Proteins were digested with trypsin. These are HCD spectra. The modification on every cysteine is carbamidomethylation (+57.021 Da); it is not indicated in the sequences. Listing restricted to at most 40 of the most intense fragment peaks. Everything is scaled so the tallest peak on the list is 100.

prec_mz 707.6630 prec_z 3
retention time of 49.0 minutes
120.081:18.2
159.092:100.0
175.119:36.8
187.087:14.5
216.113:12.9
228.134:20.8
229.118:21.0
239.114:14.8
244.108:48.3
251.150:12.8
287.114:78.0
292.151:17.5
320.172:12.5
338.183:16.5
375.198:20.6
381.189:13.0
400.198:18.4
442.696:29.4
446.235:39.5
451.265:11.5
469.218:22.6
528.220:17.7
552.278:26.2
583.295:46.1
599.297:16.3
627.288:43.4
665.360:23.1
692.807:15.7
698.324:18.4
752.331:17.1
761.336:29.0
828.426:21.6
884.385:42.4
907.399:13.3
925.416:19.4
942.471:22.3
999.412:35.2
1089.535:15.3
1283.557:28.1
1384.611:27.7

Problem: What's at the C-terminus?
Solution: R, arginine.

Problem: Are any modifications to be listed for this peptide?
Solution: Yes. Present: carbamylation on the N-terminus.

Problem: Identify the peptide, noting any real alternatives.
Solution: [Carbamyl]-GWLSLHTGNLDGEDHAAER, firm, 99%

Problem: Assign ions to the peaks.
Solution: 159.092 immonium W, 287.114 b2+, 583.295 y5+, 884.385 y8+, 446.235 y4+, 175.119 y1+, 999.412 y9+, 442.696 y8++, 761.336 y14++, 1283.557 y12+, 1384.611 y13+, 469.218 b4-H2O+, 229.118 int LD, 228.134 int NL, 375.198 y3+, 698.324 y6+, 400.198 b3+, 292.151 y5++, 752.331 y14-H2O++, 338.183 int SLH, 692.807 y13++, 239.114 int HT, 251.150 int LH, 320.172 int SLH-H2O, 451.265 int LSLH

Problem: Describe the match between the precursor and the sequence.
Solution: Theory gives m/z 707.6630; the error is then 0.0 ppm.

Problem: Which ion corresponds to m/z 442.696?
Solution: m/z 442.696 is identified as y8++, representing the last 8 residues (GEDHAAER), charge 2+.

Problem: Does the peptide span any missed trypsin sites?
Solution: Missed cleavages: none.

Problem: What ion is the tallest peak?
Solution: mz=159.092; ion=immonium W; description=the immonium ion of tryptophan